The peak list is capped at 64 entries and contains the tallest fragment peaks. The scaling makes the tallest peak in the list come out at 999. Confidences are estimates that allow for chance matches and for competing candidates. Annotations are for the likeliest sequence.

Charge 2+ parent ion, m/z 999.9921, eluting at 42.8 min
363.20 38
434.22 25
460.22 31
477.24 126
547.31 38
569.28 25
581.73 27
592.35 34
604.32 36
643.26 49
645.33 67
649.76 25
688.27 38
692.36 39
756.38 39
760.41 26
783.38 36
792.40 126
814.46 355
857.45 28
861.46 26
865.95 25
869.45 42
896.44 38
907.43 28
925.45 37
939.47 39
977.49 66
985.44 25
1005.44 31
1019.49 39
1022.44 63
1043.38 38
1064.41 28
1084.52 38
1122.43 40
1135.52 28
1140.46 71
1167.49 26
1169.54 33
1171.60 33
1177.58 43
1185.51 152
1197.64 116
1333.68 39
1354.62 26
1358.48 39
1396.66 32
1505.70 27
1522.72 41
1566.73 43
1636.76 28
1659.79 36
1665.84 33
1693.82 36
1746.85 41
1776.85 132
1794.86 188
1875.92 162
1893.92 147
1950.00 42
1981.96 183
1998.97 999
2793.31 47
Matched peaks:
363.20,b3
434.22,y4
460.22,b4-NH3
477.24,b4
547.31,y5
604.32,y6
645.33,b6
783.38,b14^2+
792.40,b7
814.46,y8
907.43,b8
977.49,y9
1005.44,b9-NH3
1022.44,b9
1167.49,b10-H2O
1185.51,b10
1354.62,y12
1505.70,y14-NH3
1522.72,y14
1636.76,y15
1693.82,b15
1746.85,y16-H2O
1776.85,b16-H2O
1794.86,b16
1875.92,b17-H2O
1893.92,b17
1998.97,p
Candidate sequences: {"AYKNPAFDDYPLGLQTVS": 0.99}
PTMs: none; Theoretical neutral mass: 1997.9735 Da; Intensity explained: 66%; From protein: Leucine-rich repeat neuronal protein 4 (LRRN4, Q8WUT4); Organism: Homo sapiens; Residues the ladder does not order: A1-K3, P5-A6, P11-L12

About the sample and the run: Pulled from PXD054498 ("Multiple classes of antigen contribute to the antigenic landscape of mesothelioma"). The material is from Homo sapiens. Sample conditions: material: pleural effusion cells; clinical group: epithelioid malignant pleural mesothelioma; extract: HLA class I peptides (W6/32 immunoprecipitation). Prep note: protease digestion skipped. Which instrument? Bruker Daltonics timsTOF series.